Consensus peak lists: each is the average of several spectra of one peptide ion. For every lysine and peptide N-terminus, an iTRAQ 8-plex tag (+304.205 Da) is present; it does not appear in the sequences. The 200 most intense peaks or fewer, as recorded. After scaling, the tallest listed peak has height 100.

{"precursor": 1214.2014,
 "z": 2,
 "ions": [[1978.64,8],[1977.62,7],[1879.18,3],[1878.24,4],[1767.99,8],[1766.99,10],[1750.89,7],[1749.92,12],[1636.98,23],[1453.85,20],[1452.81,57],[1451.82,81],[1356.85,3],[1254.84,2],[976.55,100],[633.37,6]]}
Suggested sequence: VTGVSIDPTSLFDIQVK (probable)
Formula: C96[13C]14H183N25[15N]2O33; Calculated mass: 2426.3882 Da; Share of listed intensity explained: 88%; Bonds covered: 4 of 16; From protein: Alpha-glucan phosphorylase 2, cytosolic (PHS2, Q9SD76); Order not fixed by the main ion series: V1-V4, S5-D7, P8-D13, Q15-K17
Explained peaks: 633.37 -> a4+ | 976.55 -> b7+ | 1356.85 -> b11-H2O+ | 1451.82 -> y10+ | 1452.81 -> y10+ M+1 | 1636.98 -> b13+ | 1749.92 -> b14+ | 1750.89 -> b14+ M+1 | 1766.99 -> y13+ | 1767.99 -> y13+ M+1

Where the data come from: This sample is of Arabidopsis thaliana origin. Peptides were fragmented with CID. Fragment masses are of low resolution, good to about 0.5 m/z.